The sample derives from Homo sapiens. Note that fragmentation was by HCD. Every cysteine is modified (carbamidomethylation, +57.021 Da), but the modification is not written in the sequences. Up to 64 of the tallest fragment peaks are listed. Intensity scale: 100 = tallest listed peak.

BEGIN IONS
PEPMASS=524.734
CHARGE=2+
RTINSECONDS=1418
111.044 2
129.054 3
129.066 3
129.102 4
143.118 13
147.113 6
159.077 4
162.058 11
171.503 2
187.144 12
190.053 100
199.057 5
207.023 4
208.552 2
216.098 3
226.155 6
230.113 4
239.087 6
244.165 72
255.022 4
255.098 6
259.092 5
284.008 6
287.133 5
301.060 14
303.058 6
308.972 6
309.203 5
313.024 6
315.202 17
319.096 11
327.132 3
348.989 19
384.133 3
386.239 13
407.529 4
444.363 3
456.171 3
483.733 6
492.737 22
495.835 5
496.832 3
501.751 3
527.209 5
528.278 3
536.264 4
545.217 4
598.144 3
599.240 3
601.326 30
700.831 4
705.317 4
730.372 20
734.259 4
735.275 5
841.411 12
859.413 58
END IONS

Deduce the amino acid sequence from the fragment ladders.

Taking the precursor at m/z 524.734 with its charge of 2+, we get a neutral mass of 1047.453 Da.

We read the y series from the C-terminus, starting from water plus a proton (19.018):
y1 147.113: +128.095 = K
y2 244.165: +97.052 = P
y3 315.202: +71.037 = A
y4 386.239: +71.037 = A
y6 601.326: +215.087 = perhaps N + T, or Q + S (order unknown)
y7 730.372: +129.046 = E
y8 859.413: +129.041 = E
From the final y ion to the full peptide (MH+): 189.05 = M(+15.99) with the terminal +42.01

b series | from N-terminus | start H+ (1.007):
b1 190.053: +189.046 = M(+15.99) with the terminal +42.01
b2 319.096: +129.043 = E
b(n) 734.259: +415.163 = residues left unassigned
Last b -> MH+ - H2O (whole peptide): 296.19 = residues left unassigned

Combined: (ac)-M(ox)EE[215.087 Da]AAPK. These steps give only the mass of each gap.

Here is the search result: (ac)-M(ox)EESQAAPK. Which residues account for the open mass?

SQ accounts for the 215.087 gap (calc. 215.091).
Total: 1047.454 Da calculated, 1047.453 Da from the precursor.

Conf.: 99%
Peak assignments: [(190.053, "b1"), (244.165, "y2"), (859.413, "y8"), (601.326, "y6"), (492.737, "prec-CH4SO 2+"), (730.372, "y7"), (315.202, "y3"), (386.239, "y4"), (841.411, "y8-H2O"), (319.096, "b2"), (162.058, "a1"), (255.098, "b2-CH4SO"), (147.113, "y1"), (226.155, "y2-H2O"), (259.092, "EE internal"), (287.133, "SQA internal"), (734.259, "b6"), (129.102, "y1-H2O"), (216.098, "SQ internal")]